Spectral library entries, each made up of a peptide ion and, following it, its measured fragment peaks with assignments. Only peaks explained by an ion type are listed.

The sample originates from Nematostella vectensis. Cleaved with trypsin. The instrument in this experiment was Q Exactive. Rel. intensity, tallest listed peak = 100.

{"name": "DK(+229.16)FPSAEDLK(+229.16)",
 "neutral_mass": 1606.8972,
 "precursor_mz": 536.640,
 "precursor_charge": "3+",
 "msms": [[230.169, 100.0, "tag ion"], [376.275, 86.5, "y1"], [489.358, 85.9, "y2"], [604.385, 60.0, "y3"], [602.348, 47.6, "b3-H2O"], [120.081, 44.2, "imm(F)"], [620.358, 39.5, "b3"], [473.291, 37.0, "b2"], [733.427, 34.8, "y4"], [804.464, 24.7, "y5"], [689.421, 24.3, "a4"], [891.494, 22.3, "y6"], [102.055, 17.7, "imm(E)"], [592.364, 15.8, "a3"], [1119.552, 11.2, "b8"], [715.414, 9.8, "y4-H2O"], [717.411, 8.8, "b4"], [402.725, 8.5, "b5^2"], [988.548, 6.4, "y7"], [393.720, 6.2, "b5-H2O^2"], [494.779, 5.7, "y7^2"]]}
ID confidence: near certain